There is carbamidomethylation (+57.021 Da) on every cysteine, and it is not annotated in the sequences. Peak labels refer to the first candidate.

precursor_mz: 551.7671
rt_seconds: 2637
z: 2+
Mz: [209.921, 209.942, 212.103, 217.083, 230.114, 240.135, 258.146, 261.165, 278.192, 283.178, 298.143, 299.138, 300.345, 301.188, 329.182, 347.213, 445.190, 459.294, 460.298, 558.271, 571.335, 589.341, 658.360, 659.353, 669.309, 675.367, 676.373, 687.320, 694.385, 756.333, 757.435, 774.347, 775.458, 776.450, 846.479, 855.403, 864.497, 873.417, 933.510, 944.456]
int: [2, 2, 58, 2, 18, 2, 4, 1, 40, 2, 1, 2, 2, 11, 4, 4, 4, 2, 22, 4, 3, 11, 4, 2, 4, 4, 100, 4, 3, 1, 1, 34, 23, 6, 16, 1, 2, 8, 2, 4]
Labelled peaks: 676.373 y_6-H3PO4; 212.103 b_3-H2O; 278.192 y_2; 774.347 y_6; 460.298 y_4-H3PO4; 230.114 b_3; 846.479 y_8-H3PO4; 301.188 a_4; 589.341 y_5-H3PO4; 873.417 y_7; 347.213 y_3-H3PO4; 445.190 y_3; 669.309 y_5-H2O; 329.182 b_4; 687.320 y_5; 258.146 int(SAV); 558.271 y_4; 944.456 y_8; 240.135 int(SAV-H2O); 217.083 int(SE); 933.510 y_9-H3PO4; 855.403 y_7-H2O; 756.333 y_6-H2O; 261.165 y_2-NH3
Likeliest peptide: ASAVSELS(ph)PR(+6) [0.99]
Modified residues: phosphorylation on S8 and a heavy SILAC label on R10; Calculated mass: 1101.5163 Da; Cleavages seen: 7 of 9; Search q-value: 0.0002; From protein: Thyroid hormone receptor-associated protein 3 (THRAP3, Q9Y2W1); Species: Homo sapiens; Observed mass: 1101.520 Da; Order taken from the database: A1-S2, P9-R10

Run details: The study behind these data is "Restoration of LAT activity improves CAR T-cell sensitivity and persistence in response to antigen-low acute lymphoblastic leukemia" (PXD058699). Source organism: Homo sapiens. Experimental condition: strain: Jurkat (CD22BBz CAR clone) co-incubated with NALM6; material: cells; time: 15 min co-incubation; extract: phosphopeptides (TiO2 and Fe-NTA enrichment); fraction: high pH fraction 11. The digesting enzyme was trypsin. Instrument used: Q Exactive HF-X. Fragmentation used: HCD.